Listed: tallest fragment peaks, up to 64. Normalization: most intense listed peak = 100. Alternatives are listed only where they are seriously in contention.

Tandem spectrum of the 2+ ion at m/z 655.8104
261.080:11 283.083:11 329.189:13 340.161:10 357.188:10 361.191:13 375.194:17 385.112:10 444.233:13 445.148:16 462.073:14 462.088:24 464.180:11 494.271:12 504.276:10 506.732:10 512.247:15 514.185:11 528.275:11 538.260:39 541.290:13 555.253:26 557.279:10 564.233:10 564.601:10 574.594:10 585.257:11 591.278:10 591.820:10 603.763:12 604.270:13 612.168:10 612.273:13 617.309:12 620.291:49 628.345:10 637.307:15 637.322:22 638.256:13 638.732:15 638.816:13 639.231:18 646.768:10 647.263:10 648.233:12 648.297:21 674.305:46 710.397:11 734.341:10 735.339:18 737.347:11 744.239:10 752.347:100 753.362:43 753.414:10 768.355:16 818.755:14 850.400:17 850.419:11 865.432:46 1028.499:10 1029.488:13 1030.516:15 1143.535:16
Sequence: APNYLDVYNNK
Est. probability: 90%
PTMs: none; Molecular formula: C59H87N15O19; Calculated monoisotopic mass: 1309.6303 Da; Mass error: -18.3 ppm; Bond coverage: 7 of 10
Peak annotations: [(375.194, "y3 +NNK"), (538.260, "y4 +Y"), (637.322, "y5 +V"), (752.347, "y6 +D"), (865.432, "y7 +L"), (1028.499, "y8 +Y"), (620.291, "y10++ +PN"), (674.305, "b6"), (734.341, "y6-H2O")]

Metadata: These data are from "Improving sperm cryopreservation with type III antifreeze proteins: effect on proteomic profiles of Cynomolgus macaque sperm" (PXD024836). Recorded for this sample: organism: Macaca fascicularis; material: sperm. Peptides were generated by digestion with trypsin. Instrument used: timsTOF Pro.